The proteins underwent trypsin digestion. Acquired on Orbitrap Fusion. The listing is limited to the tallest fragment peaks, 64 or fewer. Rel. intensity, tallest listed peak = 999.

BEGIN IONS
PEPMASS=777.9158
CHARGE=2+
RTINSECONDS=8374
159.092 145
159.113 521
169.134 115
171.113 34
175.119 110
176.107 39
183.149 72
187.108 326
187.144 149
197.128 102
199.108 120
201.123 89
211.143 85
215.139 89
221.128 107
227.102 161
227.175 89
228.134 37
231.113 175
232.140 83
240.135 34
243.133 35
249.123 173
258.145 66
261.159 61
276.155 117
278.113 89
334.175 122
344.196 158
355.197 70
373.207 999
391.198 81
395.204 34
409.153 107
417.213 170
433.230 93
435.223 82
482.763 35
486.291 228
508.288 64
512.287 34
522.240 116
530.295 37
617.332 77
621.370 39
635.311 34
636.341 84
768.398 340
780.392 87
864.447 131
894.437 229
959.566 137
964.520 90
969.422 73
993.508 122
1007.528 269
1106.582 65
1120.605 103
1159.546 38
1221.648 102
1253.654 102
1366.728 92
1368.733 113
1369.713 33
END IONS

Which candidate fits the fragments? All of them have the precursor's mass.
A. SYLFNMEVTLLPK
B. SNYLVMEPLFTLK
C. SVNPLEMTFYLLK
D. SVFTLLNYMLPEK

Candidate D.

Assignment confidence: 99%
Ion assignments: y2 276.155; y3 373.207; y4 486.291; y5 617.332; y6 780.392; y7 894.437; y8 1007.528; y9 1120.605; y10 1221.648; y11 1368.733; b2 187.108; b3 334.175; b4 435.223; y2-H2O 258.145; y3-H2O 355.197; b4-H2O 417.213; b5-H2O 530.295; a2 159.113; LP-CO internal 183.149; TL-CO internal 187.144; TL-H2O internal 197.128; PE-CO internal 199.108; LP internal 211.143; TL internal 215.139; FT-CO internal 221.128; PE internal 227.102; LL internal 227.175; LN internal 228.134; FT-H2O internal 231.113; FT internal 249.123; NY internal 278.113; LNY internal 391.198; NYM internal 409.153; LNYM internal 522.240